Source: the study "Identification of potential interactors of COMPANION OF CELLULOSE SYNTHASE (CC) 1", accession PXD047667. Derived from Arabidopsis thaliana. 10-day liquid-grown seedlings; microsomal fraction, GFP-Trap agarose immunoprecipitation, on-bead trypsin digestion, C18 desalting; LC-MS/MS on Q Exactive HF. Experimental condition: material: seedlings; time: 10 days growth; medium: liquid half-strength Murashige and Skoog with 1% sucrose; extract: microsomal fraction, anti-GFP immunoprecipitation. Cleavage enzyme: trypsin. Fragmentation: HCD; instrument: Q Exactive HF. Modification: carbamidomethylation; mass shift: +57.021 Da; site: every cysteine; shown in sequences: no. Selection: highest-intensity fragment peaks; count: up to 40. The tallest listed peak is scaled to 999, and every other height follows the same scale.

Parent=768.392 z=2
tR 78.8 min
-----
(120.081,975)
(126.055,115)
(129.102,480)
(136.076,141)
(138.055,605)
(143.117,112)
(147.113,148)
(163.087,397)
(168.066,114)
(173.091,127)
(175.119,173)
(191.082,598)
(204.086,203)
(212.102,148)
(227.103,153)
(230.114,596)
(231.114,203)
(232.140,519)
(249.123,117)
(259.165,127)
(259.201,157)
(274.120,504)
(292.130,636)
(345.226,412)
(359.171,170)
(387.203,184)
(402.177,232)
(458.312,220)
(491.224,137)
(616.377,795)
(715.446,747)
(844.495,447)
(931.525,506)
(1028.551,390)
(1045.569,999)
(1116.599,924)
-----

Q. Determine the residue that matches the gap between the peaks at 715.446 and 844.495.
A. Gap 129.049: glutamate (E), residue mass 129.043.

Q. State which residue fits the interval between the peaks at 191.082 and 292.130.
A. Observed difference: 101.048. Matching residue: threonine (T). Residue mass: 101.048.

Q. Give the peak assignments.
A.
1045.569,y10
120.081,imm. F
1116.599,y11
616.377,y6
715.446,y7
292.130,b2
191.082,b1
230.114,internal TQ
232.140,y2
931.525,y9
274.120,b2-H2O
844.495,y8
345.226,y3
163.087,a1
1028.551,y10-NH3
402.177,b3-H2O
458.312,y4
175.119,y1
212.102,internal TQ-H2O
491.224,b4

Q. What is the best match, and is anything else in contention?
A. {"[+43.0058]-FTQANSEVSALLGR": "90%"}